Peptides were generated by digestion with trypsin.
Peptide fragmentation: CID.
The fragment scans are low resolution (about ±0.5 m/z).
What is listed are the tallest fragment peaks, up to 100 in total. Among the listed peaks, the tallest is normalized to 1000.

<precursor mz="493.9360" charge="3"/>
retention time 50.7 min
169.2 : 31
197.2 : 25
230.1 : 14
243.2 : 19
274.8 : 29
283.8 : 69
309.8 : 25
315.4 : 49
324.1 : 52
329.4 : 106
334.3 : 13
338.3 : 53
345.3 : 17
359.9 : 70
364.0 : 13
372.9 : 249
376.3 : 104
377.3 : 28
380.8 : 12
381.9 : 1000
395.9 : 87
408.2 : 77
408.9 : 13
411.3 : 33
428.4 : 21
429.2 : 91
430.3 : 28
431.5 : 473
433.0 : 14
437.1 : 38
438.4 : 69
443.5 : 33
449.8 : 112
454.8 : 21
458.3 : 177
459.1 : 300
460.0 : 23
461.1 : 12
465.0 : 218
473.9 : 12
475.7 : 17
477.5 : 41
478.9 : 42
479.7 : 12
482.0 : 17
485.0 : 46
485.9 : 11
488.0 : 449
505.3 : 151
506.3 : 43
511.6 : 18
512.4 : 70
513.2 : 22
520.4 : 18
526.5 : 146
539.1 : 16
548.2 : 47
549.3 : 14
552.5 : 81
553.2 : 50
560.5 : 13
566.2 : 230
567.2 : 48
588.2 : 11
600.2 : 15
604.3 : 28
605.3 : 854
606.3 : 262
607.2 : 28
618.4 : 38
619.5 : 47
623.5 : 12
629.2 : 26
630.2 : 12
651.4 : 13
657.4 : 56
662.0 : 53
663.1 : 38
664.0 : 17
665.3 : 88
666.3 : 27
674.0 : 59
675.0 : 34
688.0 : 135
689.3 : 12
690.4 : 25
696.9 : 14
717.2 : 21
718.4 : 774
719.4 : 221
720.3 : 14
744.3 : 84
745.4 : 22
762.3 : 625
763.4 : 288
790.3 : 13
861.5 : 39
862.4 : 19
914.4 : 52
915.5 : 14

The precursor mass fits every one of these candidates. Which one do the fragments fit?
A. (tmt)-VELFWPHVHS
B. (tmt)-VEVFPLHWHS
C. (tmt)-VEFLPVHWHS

C fits best.

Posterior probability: 0.99
Peak annotations: 429.2: y3+, 566.2: y4+, 665.3: y5+, 762.3: y6+, 381.9: y6++, 438.4: y7++, 458.3: b2+, 605.3: b3+, 718.4: b4+, 408.2: b5++, 914.4: b6+, 526.5: b7++, 619.5: b8++, 688.0: b9++, 459.1: b9+++, 548.2: y4-H2O+, 744.3: y6-H2O+, 372.9: y6-H2O++, 488.0: precursor-H2O+++, 549.3: y4-H2O+ M+1, 567.2: y4+ M+1, 606.3: b3+ M+1, 666.3: y5+ M+1, 719.4: b4+ M+1, 745.4: y6-H2O+ M+1, 763.4: y6+ M+1, 915.5: b6+ M+1